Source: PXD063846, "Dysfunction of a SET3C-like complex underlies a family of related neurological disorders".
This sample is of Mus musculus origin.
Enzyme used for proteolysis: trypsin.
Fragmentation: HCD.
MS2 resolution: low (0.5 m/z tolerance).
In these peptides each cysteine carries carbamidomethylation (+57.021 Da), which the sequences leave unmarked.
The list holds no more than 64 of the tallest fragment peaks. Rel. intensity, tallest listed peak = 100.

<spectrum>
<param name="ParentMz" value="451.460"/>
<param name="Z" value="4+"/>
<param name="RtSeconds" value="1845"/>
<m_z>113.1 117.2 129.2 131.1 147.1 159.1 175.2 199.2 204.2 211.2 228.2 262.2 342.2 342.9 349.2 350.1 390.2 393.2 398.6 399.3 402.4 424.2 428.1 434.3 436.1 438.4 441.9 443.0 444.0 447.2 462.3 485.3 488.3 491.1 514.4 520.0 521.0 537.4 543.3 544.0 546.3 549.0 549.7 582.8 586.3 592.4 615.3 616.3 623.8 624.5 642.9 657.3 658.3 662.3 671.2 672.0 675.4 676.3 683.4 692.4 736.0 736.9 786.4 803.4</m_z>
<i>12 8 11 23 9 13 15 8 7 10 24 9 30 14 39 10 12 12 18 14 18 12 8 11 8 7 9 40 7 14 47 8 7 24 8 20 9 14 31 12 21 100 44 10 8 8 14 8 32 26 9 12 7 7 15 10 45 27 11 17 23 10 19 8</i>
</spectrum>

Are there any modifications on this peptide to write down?
No, there is none to report.

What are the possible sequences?
#1 GTSSSHCRPQENISSR, 0.99

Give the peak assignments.
549.0 = y14^3, 462.3 = y4, 549.7 = b10^2, 349.2 = y3, 623.8 = y10^2, 228.2 = b3-H2O, 736.0 = y12^2, 131.1 = a2, 692.4 = y11^2, 175.2 = y1, 671.2 = b12^2, 447.2 = prec-H2O^4, 159.1 = b2, 350.1 = y3 iso1, 262.2 = y2, 428.1 = b8-H2O^2, 662.3 = b12-H2O^2

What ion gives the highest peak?
Ion: y14^3. m/z: 549.0. Corresponds to the last 14 residues (SSSHCRPQENISSR), charge 3+.